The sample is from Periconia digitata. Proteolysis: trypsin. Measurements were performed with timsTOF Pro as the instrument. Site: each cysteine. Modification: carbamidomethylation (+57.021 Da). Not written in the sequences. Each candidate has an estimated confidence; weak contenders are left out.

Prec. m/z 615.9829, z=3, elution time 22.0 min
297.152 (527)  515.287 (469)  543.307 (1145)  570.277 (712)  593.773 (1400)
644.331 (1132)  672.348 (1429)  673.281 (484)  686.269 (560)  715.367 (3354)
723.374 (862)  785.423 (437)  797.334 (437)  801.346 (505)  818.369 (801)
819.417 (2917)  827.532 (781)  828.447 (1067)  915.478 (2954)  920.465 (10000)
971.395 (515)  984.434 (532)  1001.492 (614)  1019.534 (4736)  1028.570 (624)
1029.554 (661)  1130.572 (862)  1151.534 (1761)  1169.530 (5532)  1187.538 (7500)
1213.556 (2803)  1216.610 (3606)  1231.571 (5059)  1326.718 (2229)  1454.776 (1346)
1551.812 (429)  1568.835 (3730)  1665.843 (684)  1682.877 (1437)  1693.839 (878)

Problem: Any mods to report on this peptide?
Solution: None.

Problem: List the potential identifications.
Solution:
- YNNQGLQISIAEDRPK 99%

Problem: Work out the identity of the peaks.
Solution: {"y4": 515.287, "y5": 644.331, "y6": 715.367, "y7": 828.447, "y8": 915.478, "y9": 1028.570, "y12": 1326.718, "y13": 1454.776, "y14": 1568.835, "y15": 1682.877, "b7": 818.369, "y14-NH3": 1551.812, "y15-NH3": 1665.843, "b6-NH3": 673.281, "b7-NH3": 801.346}

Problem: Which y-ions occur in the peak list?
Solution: y4, y5, y6, y7, y8, y9, y12, y13, y14 and y15.

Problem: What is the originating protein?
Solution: RRM domain-containing protein (PDIGIT_LOCUS998, A0A9W4XGS9), residues 458 to 473.